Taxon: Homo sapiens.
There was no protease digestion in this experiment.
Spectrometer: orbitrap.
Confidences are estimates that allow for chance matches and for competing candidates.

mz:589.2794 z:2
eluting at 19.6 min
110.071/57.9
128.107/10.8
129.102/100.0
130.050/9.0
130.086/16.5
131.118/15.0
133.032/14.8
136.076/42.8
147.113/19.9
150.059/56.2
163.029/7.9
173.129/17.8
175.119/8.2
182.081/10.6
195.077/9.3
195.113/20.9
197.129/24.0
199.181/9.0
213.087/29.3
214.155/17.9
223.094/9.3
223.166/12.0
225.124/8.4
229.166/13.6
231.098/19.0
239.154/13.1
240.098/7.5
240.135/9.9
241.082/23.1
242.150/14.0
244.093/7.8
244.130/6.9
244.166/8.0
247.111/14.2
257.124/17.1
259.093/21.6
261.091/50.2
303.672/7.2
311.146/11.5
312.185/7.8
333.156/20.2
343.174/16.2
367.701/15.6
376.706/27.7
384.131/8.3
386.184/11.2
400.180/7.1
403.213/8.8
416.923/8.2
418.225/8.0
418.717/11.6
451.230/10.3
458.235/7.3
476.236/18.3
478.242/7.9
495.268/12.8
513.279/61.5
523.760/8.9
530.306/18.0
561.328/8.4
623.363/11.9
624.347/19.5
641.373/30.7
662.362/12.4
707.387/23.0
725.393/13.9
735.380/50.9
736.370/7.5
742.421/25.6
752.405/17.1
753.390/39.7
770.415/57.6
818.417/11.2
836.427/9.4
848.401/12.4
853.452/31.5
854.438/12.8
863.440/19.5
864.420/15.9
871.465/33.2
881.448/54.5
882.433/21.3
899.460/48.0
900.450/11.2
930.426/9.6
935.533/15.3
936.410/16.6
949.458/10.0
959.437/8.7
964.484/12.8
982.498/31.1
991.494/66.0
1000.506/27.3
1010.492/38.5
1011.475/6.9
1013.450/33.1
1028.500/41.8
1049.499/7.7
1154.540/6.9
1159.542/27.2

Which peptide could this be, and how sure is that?
1) QLRDKEEEM (prob. 0.99)

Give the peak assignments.
150.06 [y1 +M]; 936.41 [y7]; 1049.50 [y8 +L]; 242.15 [b2 +QL]; 513.28 [b4 +RD]; 641.37 [b5 +K]; 770.42 [b6 +E]; 899.46 [b7 +E]; 1028.50 [b8 +E]; 261.09 [y2-18]; 225.12 [b2-17]; 495.27 [b4-18]; 623.36 [b5-18]; 624.35 [b5-17]; 312.19 [b5-18^2]; 752.41 [b6-18]; 753.39 [b6-17]; 376.71 [b6-18^2]; 881.45 [b7-18]; 882.43 [b7-17]; 1010.49 [b8-18]; 1011.48 [b8-17]; 214.16 [a2]; 742.42 [a6]; 871.47 [a7]; 1000.51 [a8]

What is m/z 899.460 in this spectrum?
The ion b7 accounts for m/z 899.460: the first 7 residues (QLRDKEE), charge 1+.

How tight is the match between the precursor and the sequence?
Theoretical m/z = 589.2795, thus error = -0.2 ppm.

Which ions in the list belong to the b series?
b2, b4, b5, b6, b7 and b8.